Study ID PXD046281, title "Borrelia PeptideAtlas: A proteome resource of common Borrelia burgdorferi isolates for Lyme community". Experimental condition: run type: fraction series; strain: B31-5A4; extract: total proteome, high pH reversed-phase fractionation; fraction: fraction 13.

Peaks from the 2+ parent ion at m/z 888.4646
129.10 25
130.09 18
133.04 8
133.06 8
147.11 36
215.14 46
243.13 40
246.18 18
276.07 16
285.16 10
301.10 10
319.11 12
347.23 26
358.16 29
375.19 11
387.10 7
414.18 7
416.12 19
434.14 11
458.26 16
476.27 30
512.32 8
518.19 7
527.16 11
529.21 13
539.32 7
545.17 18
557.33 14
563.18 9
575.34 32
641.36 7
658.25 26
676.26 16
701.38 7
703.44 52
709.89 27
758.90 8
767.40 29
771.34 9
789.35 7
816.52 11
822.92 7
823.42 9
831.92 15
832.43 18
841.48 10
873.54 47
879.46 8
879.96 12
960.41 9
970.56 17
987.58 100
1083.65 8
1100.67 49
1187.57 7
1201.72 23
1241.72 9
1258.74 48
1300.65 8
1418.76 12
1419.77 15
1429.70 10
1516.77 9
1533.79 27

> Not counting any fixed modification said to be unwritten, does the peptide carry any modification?
Yes, list carbamidomethylation on C4.

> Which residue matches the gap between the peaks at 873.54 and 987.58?
That is a gap of 114.04, so it matches asparagine (N) (residue mass 114.04).

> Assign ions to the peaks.
147.11 y1; 246.18 y2; 347.23 y3; 476.27 y4; 575.34 y5; 703.44 y6; 816.52 y7; 873.54 y8; 987.58 y9; 1100.67 y10; 1201.72 y11; 1258.74 y12; 1418.76 y13; 709.89 y13^2; 1533.79 y14; 767.40 y14^2; 831.92 y15^2; 243.13 b2; 358.16 b3; 518.19 b4; 676.26 b6; 789.35 b7; 960.41 b9; 1300.65 b12; 1429.70 b13; 129.10 y1-H2O; 130.09 y1-NH3; 458.26 y4-H2O; 557.33 y5-H2O; 970.56 y9-NH3; 1083.65 y10-NH3; 1241.72 y12-NH3; 701.38 y13-NH3^2; 1516.77 y14-NH3; 758.90 y14-NH3^2; 822.92 y15-H2O^2; 823.42 y15-NH3^2; 658.25 b6-H2O; 771.34 b7-H2O; 215.14 a2; 879.46 precursor-H2O^2; 879.96 precursor-NH3^2; 276.07 DC(+57.02) internal; 285.16 ING internal; 301.10 C(+57.02)GT-H2O internal; 319.11 C(+57.02)GT internal; 434.14 DC(+57.02)GT internal; 133.04 Imm-C(cam); 832.43 y15^2 isotope; 1419.77 y13 isotope

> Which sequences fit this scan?
IEDC(+57.02)GTINGIKVETVK
How sure: 0.99
Also possible: none

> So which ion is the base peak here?
m/z 987.58 = y9; the last 9 residues (NGIKVETVK), charge 1+.

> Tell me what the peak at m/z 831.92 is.
The annotation at m/z 831.92 is y15^2, which stands for the last 15 residues (EDCGTINGIKVETVK), charge 2+.

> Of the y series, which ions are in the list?
y1, y2, y3, y4, y5, y6, y7, y8, y9, y10, y11, y12, y13, y14 and y15.